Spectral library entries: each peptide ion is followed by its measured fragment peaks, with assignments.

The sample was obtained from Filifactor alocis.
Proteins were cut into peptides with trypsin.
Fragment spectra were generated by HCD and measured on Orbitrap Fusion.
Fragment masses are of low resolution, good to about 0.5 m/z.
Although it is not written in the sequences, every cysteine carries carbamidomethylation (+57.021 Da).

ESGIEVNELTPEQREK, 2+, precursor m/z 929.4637
147.00	48	y1
274.18	138	b3
341.15	69	?
359.11	108	a4
369.03	125	b4-H2O
386.98	111	b4
498.18	123	b5-H2O
516.22	135	b5
560.22	121	y4
587.39	48	?
597.24	65	b6-H2O
598.11	65	?
615.17	117	b6
622.51	79	?
671.62	48	?
672.45	53	?
697.63	52	?
712.51	83	?
729.33	62	b7
736.48	98	y12²⁺
751.77	49	?
761.54	49	?
786.34	774	y6
787.29	349	y6 M+1
788.14	52	?
798.85	69	?
800.80	53	?
821.60	189	y14²⁺
822.31	85	?
830.32	50	a8
840.19	98	?
843.16	66	?
852.94	81	?
856.48	64	?
858.13	47	?
859.18	51	?
865.08	67	y15²⁺
865.93	80	?
870.26	60	y7-NH3
887.33	245	y7
888.45	151	y7 M+1
908.39	63	?
911.68	81	?
912.35	56	?
920.56	999	precursor-H2O²⁺
921.33	322	?
1000.45	287	y8
1001.50	104	y8 M+1
1054.40	76	b10-H2O
1072.40	62	b10
1073.35	47	b10 M+1
1129.49	147	y9
1130.51	104	y9 M+1
1243.48	366	y10
1244.47	296	y10 M+1
1245.42	93	?
1325.46	72	?
1342.65	183	y11
1343.49	94	y11 M+1
1344.59	49	?
1455.60	54	?
1471.66	90	y12
1472.62	98	y12 M+1
1473.65	56	?
Confidence in the match: confident, 99%

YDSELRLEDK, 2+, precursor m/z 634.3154
147.10	463	y1
158.98	544	?
171.12	139	?
186.99	282	?
199.14	200	?
232.96	161	?
243.08	233	?
245.11	137	?
251.01	192	a2
262.13	515	y2
263.11	147	?
274.20	158	?
279.06	222	b2
284.14	197	?
358.97	261	?
366.10	156	b3
401.18	154	?
415.03	199	?
440.41	140	?
449.17	174	?
458.18	148	?
464.97	145	?
495.41	999	y8²⁺
496.37	285	?
499.99	175	?
504.27	158	y4
505.30	201	?
510.69	163	?
513.03	145	?
527.31	234	?
548.10	187	?
549.64	208	?
552.54	182	?
562.51	255	?
571.35	717	?
585.57	149	?
597.81	138	?
599.19	353	?
614.31	189	?
616.26	152	?
617.14	195	?
619.20	217	?
625.68	461	precursor-H2O²⁺
660.61	152	?
728.31	173	?
773.36	245	y6
784.78	244	?
794.45	214	?
840.31	148	?
895.37	246	?
902.36	192	y7
989.39	579	y8
990.45	198	y8 M+1
991.33	168	?
999.35	194	?
1006.39	395	b8
1007.36	299	b8 M+1
1015.38	157	?
1017.45	158	?
1095.48	421	?
1104.44	293	y9 or b9-NH3
1105.49	280	?
1121.40	203	b9
1122.33	206	?
Confidence in the match: confident, 99%

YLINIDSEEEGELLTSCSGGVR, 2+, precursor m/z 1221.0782
200.07	122	?
228.16	282	?
228.96	129	?
249.16	493	a2
277.15	480	b2
317.33	97	?
341.16	187	?
343.00	135	?
345.09	151	?
390.31	165	?
427.16	117	?
459.18	142	?
460.37	99	?
475.25	333	y5
504.14	417	b4
505.33	159	b4 M+1
558.92	96	?
572.31	143	?
600.17	163	b5-NH3
617.21	190	b5 or y6-H2O
618.36	137	?
635.25	273	y6
647.22	142	?
715.32	219	b6-NH3
722.17	732	y7
723.28	349	y7 M+1
724.39	104	?
798.78	124	?
823.38	999	y8
824.24	396	y8 M+1
825.28	119	?
855.45	94	y16²⁺
871.30	135	?
906.15	130	?
930.38	149	b8-H2O
936.34	481	y9
937.34	455	?
938.28	125	?
984.38	110	?
989.21	118	?
995.19	190	?
1003.31	119	?
1036.22	96	?
1049.43	257	y10
1050.43	303	?
1076.07	122	?
1086.57	111	?
1099.34	108	?
1175.41	109	?
1178.41	93	y11 or a10
1188.60	93	?
1207.23	230	?
1212.52	353	?
1235.49	935	y12
1236.52	284	y12 M+1
1237.39	146	?
1364.54	265	y13
1365.52	161	y13 M+1
1493.46	292	y14
1494.59	260	y14 M+1
1709.65	271	y16
1824.69	113	y17
1825.58	135	y17 M+1
1826.60	201	?
Confidence in the match: confident, 99%

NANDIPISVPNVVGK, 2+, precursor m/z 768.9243
158.02	68	a2
159.12	39	?
186.13	146	b2 or y2-H2O
204.15	36	y2
212.16	22	?
229.11	20	?
229.98	34	?
235.33	22	?
254.13	24	?
300.27	20	?
301.05	43	?
303.19	30	y3
311.17	67	?
343.04	69	?
369.30	38	?
379.11	28	?
380.12	18	?
381.10	22	?
397.17	80	b4-H2O
398.07	107	b4-NH3
410.26	44	?
414.22	30	?
415.13	392	b4
416.07	52	b4 M+1
457.08	21	?
466.08	43	?
467.20	23	?
483.17	96	?
494.25	20	?
500.26	112	a5
501.19	34	?
505.38	35	y10²⁺
510.21	30	b5-H2O
511.24	33	b5-NH3
512.24	22	?
516.01	32	?
528.21	126	b5
529.28	24	b5 M+1
578.19	21	?
608.26	29	b6-NH3
613.30	379	y6
614.36	96	y6 M+1
704.21	51	?
705.23	24	?
706.59	18	?
707.37	49	?
712.41	51	y7
713.48	20	y7 M+1
788.46	21	?
799.41	122	y8
800.41	31	y8 M+1
806.34	50	?
912.43	30	y9
991.50	27	y10-H2O
992.58	32	y10-NH3
1009.43	999	y10
1010.43	506	y10 M+1
1011.40	32	?
1030.22	49	?
1031.32	48	?
1032.41	29	?
1122.61	36	y11
1123.58	24	y11 M+1
1237.66	28	y12
Confidence in the match: confident, 99%